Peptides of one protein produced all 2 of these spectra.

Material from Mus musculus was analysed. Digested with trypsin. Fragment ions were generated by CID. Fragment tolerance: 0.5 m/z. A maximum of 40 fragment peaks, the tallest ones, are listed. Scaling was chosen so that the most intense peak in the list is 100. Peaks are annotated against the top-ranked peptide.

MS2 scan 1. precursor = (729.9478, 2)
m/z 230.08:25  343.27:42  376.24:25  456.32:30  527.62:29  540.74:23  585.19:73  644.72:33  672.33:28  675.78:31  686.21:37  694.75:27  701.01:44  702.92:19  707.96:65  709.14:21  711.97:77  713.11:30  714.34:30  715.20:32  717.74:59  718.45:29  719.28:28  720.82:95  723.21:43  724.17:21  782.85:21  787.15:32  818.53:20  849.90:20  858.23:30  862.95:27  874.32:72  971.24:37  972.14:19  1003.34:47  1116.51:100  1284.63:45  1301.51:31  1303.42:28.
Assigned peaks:
343.27 b1
456.32 b2
585.19 b3
672.33 b4
720.82 precursor-H2O++
787.15 y6
858.23 b5
874.32 y7
971.24 b6
972.14 b6 isotope
1003.34 y8
1116.51 y9
1284.63 b9
Likeliest peptide: (+229.16)-LLESWLTLVR (confidence 99%)

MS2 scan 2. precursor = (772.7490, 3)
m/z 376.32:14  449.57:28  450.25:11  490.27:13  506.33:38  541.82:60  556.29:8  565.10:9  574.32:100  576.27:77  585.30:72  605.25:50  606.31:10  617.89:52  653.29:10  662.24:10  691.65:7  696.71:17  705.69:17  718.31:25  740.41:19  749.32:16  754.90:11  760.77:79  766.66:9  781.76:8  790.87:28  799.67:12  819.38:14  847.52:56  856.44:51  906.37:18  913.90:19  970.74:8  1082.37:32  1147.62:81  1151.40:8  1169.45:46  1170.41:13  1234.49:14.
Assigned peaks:
376.32 b4++ or y1
449.57 b5++
490.27 y2
506.33 b6++
541.82 b7++
574.32 y9++
576.27 b8-H2O++
585.30 b8++
605.25 y3
606.31 y3 isotope
617.89 y10++
653.29 y11++ or b10-H2O++
662.24 b10++
696.71 b11-H2O++
705.69 b11++
718.31 y4
740.41 b12-H2O++
749.32 b12++
766.66 precursor-H2O+++
790.87 b13-H2O++
799.67 b13++
819.38 y5
847.52 y14++
856.44 b14++
906.37 y6
913.90 b15++
970.74 b16++
1082.37 b7
1147.62 y9
1169.45 b8
1170.41 b8 isotope
1234.49 y10
Likeliest peptide: (+229.16)-HQQQFLASPGSSTIDNK(+229.16) (confidence 99%)

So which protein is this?
Exportin-4 (Xpo4, Q9ESJ0).

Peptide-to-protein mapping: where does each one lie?
LLESWLTLVR (406-415), HQQQFLASPGSSTIDNK (514-530).

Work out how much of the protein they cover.
2% (27 of 1151 residues).